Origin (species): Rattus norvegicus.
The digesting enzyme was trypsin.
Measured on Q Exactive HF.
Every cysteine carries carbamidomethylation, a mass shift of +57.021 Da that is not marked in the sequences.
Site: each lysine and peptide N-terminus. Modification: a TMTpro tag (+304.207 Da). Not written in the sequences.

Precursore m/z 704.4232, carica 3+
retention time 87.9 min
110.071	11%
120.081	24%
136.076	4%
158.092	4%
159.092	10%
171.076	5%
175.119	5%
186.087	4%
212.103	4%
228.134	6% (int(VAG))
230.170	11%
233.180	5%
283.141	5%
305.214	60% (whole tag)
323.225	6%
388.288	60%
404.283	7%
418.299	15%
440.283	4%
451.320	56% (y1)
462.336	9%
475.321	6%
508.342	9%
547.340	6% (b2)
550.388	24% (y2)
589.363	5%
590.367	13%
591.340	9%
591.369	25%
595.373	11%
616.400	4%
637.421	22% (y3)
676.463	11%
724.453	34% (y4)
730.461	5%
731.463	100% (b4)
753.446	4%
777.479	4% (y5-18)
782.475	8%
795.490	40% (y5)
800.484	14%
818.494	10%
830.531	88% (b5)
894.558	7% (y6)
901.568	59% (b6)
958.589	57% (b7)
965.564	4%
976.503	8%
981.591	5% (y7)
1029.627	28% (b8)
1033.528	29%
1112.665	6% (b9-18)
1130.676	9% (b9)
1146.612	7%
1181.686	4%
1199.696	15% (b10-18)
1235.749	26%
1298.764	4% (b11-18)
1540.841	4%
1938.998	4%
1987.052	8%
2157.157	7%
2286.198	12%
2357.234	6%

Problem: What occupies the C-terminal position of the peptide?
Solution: Lysine, K.

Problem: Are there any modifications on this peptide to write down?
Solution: No.

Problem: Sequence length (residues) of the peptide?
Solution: Number of residues: 16.

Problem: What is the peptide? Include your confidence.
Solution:
#1 ELALVAGATSVASSVK: high
Probable second peptide in the scan: LPTTTFIGGSENTLSLR [z=3] - 175.119 y1, 589.363 y5, 616.400 b3, 818.494 b5, 965.564 b6, 976.503 y9, 1033.528 y10, 1146.612 y11